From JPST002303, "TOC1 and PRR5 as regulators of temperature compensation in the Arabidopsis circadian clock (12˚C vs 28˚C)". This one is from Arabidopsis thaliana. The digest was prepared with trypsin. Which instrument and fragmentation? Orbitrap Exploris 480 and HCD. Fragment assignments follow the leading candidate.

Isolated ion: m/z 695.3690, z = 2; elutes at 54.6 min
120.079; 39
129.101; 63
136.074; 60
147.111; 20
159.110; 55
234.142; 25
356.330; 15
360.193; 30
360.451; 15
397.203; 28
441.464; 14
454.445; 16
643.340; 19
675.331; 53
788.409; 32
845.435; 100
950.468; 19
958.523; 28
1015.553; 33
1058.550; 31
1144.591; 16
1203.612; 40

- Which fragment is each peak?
  a2 159.11
y3 360.19
y13-NH3^2 643.34
y6 675.33
y7 788.41
y8 845.44
y9 958.52
y10 1015.55
y12 1203.61

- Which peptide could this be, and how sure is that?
  SVSTGLGLSLDNAR (near certain, 99%)

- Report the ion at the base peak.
  mz=845.435; ion=y8; description=the last 8 residues (GLSLDNAR), charge 1+